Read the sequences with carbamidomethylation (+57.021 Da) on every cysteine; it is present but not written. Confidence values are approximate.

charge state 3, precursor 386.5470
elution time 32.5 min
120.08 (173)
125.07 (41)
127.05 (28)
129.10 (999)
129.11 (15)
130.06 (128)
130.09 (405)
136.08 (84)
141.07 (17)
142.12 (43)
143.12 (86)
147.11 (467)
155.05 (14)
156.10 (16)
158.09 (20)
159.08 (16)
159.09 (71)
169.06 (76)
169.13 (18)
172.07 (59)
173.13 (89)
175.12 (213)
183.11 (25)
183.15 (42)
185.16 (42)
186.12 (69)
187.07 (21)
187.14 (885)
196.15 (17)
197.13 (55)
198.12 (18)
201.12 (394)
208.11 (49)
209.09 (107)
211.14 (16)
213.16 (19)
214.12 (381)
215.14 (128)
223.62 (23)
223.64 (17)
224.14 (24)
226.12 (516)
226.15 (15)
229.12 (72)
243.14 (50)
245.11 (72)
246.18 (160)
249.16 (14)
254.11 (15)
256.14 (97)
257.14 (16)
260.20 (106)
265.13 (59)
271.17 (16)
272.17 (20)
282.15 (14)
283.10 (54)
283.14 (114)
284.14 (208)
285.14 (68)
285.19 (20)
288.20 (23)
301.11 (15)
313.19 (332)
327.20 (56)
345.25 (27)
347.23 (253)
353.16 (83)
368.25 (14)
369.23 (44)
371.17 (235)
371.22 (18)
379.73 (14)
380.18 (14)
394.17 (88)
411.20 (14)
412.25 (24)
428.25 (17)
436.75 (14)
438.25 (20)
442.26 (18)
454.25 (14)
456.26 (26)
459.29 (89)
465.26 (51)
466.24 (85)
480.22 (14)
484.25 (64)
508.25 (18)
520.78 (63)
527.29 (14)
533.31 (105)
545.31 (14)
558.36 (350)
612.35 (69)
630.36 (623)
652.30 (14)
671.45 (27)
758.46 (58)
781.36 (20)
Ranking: {"VEGNKPWSLK": "99%"}
Calculated monoisotopic mass: 1156.6241 Da; Precursor error: -4.2 ppm; Matched intensity: 42%; Cleavages seen: 8 of 9; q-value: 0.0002; Source protein: Intermembrane lipid transfer protein VPS13C (Vps13c, Q8BX70); Species: Mus musculus; Neutral mass: 1156.619 Da
Explained peaks: 129.10: y1-18 | 130.09: y1-17 | 147.11: y1 | 159.09: Imm-W | 201.12: a2 | 229.12: b2 | 260.20: y2 | 283.10: int(EGN-18) | 301.11: int(EGN) | 347.23: y3 | 353.16: int(PWS-18) | 371.17: int(PWS) | 371.22: y6-17^2 | 379.73: y6^2 | 436.75: y7^2 | 456.26: y8-18^2 | 465.26: y8^2 | 484.25: int(PWSL) | 520.78: y9-18^2 | 533.31: y4 | 612.35: y5-18 | 630.36: y5 | 758.46: y6

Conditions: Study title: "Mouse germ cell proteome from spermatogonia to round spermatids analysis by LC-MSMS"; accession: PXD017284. Taxonomy: Mus musculus. Digestion of the proteins employed trypsin. Fragmentation was carried out by HCD, with Q Exactive HF as the instrument.